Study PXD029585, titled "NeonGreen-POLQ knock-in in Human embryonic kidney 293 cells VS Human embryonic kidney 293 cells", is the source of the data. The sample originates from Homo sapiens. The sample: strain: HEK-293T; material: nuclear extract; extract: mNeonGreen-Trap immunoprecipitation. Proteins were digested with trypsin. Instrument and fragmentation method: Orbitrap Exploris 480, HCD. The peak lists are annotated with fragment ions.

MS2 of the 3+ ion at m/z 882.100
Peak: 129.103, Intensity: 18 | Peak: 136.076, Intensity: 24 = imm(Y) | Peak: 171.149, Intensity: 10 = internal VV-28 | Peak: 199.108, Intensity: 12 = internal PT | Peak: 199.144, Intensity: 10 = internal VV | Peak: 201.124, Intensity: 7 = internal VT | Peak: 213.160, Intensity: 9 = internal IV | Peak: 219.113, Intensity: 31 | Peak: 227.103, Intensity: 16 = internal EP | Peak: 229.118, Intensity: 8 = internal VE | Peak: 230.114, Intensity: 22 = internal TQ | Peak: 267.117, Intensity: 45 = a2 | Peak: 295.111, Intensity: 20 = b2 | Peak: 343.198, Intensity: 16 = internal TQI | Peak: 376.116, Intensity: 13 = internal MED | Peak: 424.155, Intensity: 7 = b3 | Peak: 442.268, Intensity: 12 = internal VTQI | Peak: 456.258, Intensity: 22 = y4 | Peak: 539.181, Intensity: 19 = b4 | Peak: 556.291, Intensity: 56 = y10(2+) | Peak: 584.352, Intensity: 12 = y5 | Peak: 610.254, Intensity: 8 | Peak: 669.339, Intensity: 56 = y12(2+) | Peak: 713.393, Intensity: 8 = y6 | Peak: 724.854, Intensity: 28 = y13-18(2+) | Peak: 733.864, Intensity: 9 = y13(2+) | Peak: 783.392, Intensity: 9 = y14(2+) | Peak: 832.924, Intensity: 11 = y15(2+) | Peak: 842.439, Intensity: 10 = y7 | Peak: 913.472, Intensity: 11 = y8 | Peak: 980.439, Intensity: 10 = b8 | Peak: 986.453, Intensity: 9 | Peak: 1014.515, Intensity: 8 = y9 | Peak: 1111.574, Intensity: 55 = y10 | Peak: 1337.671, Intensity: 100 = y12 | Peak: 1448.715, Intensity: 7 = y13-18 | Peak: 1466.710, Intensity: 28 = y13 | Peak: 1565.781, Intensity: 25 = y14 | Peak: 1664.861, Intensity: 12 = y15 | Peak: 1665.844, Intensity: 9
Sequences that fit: {"YMEDVTQIVVEPEPTAEEKPSPR": 0.99}
PTMs: none; Formula: C115H182N28O41S; Monoisotopic mass: 2643.2738 Da; Share of listed intensity explained: 91%; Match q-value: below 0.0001; Protein: Protein phosphatase 1D (PPM1D, O15297); Species: Homo sapiens; Stretches of unproven order: Y1-M2, V5-I8, P12-E13, P20-R23